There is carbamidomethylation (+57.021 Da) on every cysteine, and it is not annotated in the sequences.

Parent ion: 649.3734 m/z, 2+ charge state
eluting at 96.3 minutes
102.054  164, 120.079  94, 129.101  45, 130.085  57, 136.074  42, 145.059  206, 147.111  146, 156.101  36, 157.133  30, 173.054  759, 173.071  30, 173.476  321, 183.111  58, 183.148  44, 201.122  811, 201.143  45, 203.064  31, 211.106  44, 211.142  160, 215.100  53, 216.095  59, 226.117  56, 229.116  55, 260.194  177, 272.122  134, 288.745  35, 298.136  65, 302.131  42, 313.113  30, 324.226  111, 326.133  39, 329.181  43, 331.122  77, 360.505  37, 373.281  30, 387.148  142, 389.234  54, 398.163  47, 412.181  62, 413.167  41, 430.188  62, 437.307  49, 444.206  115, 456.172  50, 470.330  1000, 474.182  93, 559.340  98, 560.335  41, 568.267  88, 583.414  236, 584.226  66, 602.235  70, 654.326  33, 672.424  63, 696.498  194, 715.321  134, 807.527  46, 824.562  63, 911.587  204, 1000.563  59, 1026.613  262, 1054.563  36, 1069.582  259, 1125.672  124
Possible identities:
#1 [+43.0058]-EVDSQLLPLIK	very likely
Molecular formula: C58H100N14O19 | Calculated monoisotopic mass: 1296.7289 Da | Backbone bonds with an ion: 10 of 10 | Order not fixed by the main ion series: none
Fragment matches:
102.054  164 [Imm-E], 120.079  94 [unknown], 129.101  45 [y1-H2O], 130.085  57 [y1-NH3], 136.074  42 [unknown], 145.059  206 [a1], 147.111  146 [y1], 156.101  36 [unknown], 157.133  30 [unknown], 173.054  759 [b1], 173.071  30 [unknown], 173.476  321 [unknown], 183.111  58 [unknown], 183.148  44 [int(LP-CO)], 201.122  811 [unknown], 201.143  45 [unknown], 203.064  31 [int(DS)], 211.106  44 [unknown], 211.142  160 [int(LP)], 215.100  53 [int(VD)], 216.095  59 [int(SQ)], 226.117  56 [unknown], 229.116  55 [unknown], 260.194  177 [y2], 272.122  134 [b2], 288.745  35 [unknown], 298.136  65 [unknown], 302.131  42 [int(VDS)], 313.113  30 [int(DSQ-H2O)], 324.226  111 [int(LLP)], 326.133  39 [unknown], 329.181  43 [int(SQL)], 331.122  77 [int(DSQ)], 360.505  37 [unknown], 373.281  30 [y3], 387.148  142 [b3], 389.234  54 [unknown], 398.163  47 [unknown], 412.181  62 [unknown], 413.167  41 [unknown], 430.188  62 [int(VDSQ)], 437.307  49 [int(LLPL)], 444.206  115 [int(DSQL)], 456.172  50 [b4-H2O], 470.330  1000 [y4], 474.182  93 [b4], 559.340  98 [unknown], 560.335  41 [unknown], 568.267  88 [unknown], 583.414  236 [y5], 584.226  66 [b5-H2O], 602.235  70 [b5], 654.326  33 [unknown], 672.424  63 [unknown], 696.498  194 [y6], 715.321  134 [b6], 807.527  46 [y7-NH3], 824.562  63 [y7], 911.587  204 [y8], 1000.563  59 [unknown], 1026.613  262 [y9], 1054.563  36 [unknown], 1069.582  259 [unknown], 1125.672  124 [y10]

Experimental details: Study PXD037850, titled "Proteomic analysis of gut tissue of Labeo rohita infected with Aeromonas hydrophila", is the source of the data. Taxonomy: Labeo rohita. Conditions of this sample: material: intestine tissue; treatment: vehicle (PBS injection); time: 48 hours post infection. The proteins had been digested by trypsin. Run on Orbitrap Fusion, fragmented with HCD.